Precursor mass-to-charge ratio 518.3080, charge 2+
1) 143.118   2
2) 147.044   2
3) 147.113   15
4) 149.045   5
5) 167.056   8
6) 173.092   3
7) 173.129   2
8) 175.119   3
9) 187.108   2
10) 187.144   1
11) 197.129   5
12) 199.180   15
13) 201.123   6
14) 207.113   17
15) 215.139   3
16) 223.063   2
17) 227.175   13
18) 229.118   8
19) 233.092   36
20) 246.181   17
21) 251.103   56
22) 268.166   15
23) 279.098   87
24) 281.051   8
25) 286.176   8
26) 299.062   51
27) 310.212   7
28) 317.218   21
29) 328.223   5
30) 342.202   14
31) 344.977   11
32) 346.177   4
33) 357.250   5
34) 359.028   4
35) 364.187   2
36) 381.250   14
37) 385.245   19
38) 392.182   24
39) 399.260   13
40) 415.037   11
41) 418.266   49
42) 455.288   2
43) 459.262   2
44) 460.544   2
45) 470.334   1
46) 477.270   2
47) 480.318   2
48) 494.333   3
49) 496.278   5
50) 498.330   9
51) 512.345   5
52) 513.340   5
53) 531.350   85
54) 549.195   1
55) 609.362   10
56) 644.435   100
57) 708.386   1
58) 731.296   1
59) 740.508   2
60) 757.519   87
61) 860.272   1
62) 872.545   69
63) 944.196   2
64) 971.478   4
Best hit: YDILLTAVK 99%
Modified residues: none | Elemental formula: C49H82N10O14 | Explained intensity: 76% | Source protein: Methionine aminopeptidase 2 (Metap2, O08663) | Location: 273-281 | Organism: Mus musculus | Observed mass: 1034.601 Da | Order not shown by the fragments: none
Fragment ions:
y1	147.113
internal-TA	173.092
internal-LT-CO	187.144
internal-LT-H2O	197.129
internal-IL-CO	199.180
y4-NH3++	201.123
internal-LT	215.139
internal-IL	227.175
internal-DI	229.118
y2	246.181
a2	251.103
internal-LTA-H2O	268.166
b2	279.098
internal-LTA	286.176
internal-LLT-H2O	310.212
y3	317.218
internal-LLT	328.223
internal-DIL	342.202
a3	364.187
internal-LTAV	385.245
b3	392.182
internal-LLTA	399.260
y4	418.266
internal-DILL	455.288
y5-H2O	513.340
y5	531.350
y6	644.435
y7	757.519
y8	872.545

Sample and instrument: Origin (species): Mus musculus. Recorded for this sample: material: RNA pull-down eluate from differentiated neuronal cell lysate; extract: desthiobiotinylated RNA affinity purification. Proteins were subjected to digestion with trypsin. What were the spectra measured on? Q Exactive HF. Peaks come from MaxQuant's processed lists, in which most multiply charged fragments are given as 1+.